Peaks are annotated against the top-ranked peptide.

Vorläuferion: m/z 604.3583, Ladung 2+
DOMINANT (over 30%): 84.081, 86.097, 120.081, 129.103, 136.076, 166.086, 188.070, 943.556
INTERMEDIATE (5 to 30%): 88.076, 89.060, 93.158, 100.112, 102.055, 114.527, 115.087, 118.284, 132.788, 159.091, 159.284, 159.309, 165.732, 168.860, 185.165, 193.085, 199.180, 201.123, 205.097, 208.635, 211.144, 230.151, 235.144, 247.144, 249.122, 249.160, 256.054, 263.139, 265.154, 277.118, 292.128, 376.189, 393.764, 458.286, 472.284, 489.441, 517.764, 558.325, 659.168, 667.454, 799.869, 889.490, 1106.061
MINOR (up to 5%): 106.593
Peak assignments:
- Imm-K-17, 84.08
- Imm-L/I, 86.10
- Imm-E, 102.06
- Imm-F, 120.08
- y1, 166.09
- b2, 230.15
- y2-18, 247.14
- y2, 265.15
- y3-18, 376.19
- b8(2+), 472.28
- b6, 667.45
- b8, 943.56
Putative peptide: KTKPIVFEVF
Match confidence: good, 90%
PTMs: none; Elemental formula: C60H94N12O14; Theoretical neutral mass: 1206.7012 Da; Explained intensity: 42%; From protein: Kinesin-like protein KIF1B (KIF1B, O60333); Residues: 1185-1194; Protein's organism: Homo sapiens; Observed mass: 1206.702 Da; Order not shown by the fragments: K1-T2, K3-V6, F7-E8

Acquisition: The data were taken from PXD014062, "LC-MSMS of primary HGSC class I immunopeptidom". Origin (species): Homo sapiens. Recorded for this sample: material: ovarian tumor tissue; clinical group: high-grade serous ovarian carcinoma; extract: MHC class I immunoprecipitated peptides (W6/32). No protease was used to prepare these peptides. Mass spectrometer: Q Exactive HF.